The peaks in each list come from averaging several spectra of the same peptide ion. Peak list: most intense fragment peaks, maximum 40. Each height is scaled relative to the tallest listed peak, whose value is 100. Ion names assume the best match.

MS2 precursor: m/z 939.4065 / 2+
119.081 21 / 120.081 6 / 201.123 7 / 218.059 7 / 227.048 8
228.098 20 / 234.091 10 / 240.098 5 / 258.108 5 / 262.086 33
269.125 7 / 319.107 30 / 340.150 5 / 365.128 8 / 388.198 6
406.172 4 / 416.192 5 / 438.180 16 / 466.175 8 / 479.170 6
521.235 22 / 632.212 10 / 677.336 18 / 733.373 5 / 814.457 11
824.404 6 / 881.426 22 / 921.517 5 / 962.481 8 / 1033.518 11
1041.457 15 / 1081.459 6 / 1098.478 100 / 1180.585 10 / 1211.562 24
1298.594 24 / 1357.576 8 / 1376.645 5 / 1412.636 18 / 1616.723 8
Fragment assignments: 120.081 F immonium, 201.123 internal-SI, 218.059 internal-C[+57.0215]G, 234.091 a(2), 262.086 b(2), 269.125 internal-PGN, 319.107 b(3), 365.128 internal-C[+57.0215]GF, 406.172 y(4)-18, 416.192 internal-PGNF, 438.180 a(4), 466.175 b(4), 479.170 internal-C[+57.0215]GFN, 521.235 y(5), 677.336 y(6), 824.404 y(7), 881.426 y(8), 1041.457 y(9), 1081.459 y(10)-17, 1098.478 y(10), 1211.562 y(11), 1298.594 y(12), 1357.576 b(12), 1412.636 y(13), 1616.723 y(15)
Suggested sequence: TC[+57.0215]GFNSIGC[+57.0215]GFRPGNFS
Conf.: secure
Modified residues: carbamidomethylation on C2 and carbamidomethylation on C9 | Molecular formula: C80H116N24O25S2 | Calculated monoisotopic mass: 1876.7985 Da | Matched intensity: 76% | Backbone bonds with an ion: 11 of 16 | Protein: Keratin, type II cuticular Hb3 (KRT83, P78385) | Position in protein: 2-18 | Protein's organism: Homo sapiens | Order not shown by the fragments: T1-C2, P13-S17

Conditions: Organism: Homo sapiens. Fragmentation was done with HCD.